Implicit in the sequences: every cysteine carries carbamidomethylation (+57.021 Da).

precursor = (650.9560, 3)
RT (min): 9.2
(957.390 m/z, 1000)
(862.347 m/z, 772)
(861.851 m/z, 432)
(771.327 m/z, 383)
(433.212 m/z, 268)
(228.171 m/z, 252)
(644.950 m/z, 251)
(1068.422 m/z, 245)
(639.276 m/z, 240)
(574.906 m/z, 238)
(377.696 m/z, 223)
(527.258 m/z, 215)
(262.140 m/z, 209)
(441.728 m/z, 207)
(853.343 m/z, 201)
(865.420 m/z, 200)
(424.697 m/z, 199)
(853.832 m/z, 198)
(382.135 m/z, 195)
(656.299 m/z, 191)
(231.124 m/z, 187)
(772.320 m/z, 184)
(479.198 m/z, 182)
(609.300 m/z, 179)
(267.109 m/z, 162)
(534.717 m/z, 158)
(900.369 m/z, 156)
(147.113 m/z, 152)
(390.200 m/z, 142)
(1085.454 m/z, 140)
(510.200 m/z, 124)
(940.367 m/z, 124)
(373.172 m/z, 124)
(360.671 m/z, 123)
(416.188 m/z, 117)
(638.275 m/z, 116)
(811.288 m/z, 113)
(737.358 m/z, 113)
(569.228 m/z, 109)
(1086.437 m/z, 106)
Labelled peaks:
- y1 +K, 147.11
- y2 +D, 262.14
- y3 +Q, 390.20
- y4 +H, 527.26
- y5 +E, 656.30
- y6 +D, 771.33
- y7 +E, 900.37
- y8 +G, 957.39
- y8 2+, 479.20
- y9 +Q, 1085.45
- y14 2+, 861.85
- y14 3+, 574.91
- b2 +VK, 228.17
- b5 +HED, 609.30
- b6 +Q, 737.36
- b7 +Q, 865.42
- b7 2+, 433.21
- y3-NH3, 373.17
- y5-NH3, 639.28
- y8-NH3, 940.37
- y9-NH3, 1068.42
- y9-NH3 2+, 534.72
- y14-NH3 2+, 853.34
- b6-NH3 2+, 360.67
- b7-NH3 2+, 424.70
- b13-NH3 2+, 772.32
- p-NH3 3+, 644.95
- internal HE, 267.11
- internal HED, 382.14
- y14 2+ 13C, 862.35
Likeliest peptide: VKHEDQQQGEDEHQDK picked at isotope +1
Confidence: 80%
Alternatives: VKHEDQQQ(+0.98)GEDEHQDK, probability 10%
A deamidated peptide is hard to tell from a heavier isotope of the unmodified one.
Source protein: Beta-casein (CSN2, P05814); Position in protein: 39-54; Protein's organism: Homo sapiens; Precursor neutral mass: 1949.846 Da (M+1 peak)

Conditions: The sample was taken from Homo sapiens. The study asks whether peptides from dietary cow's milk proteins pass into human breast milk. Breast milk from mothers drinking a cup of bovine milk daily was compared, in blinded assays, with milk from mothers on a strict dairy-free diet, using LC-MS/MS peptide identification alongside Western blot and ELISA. Recorded for this sample: material: breast milk. Proteins were cut into peptides with trypsin. Which fragmentation method? HCD.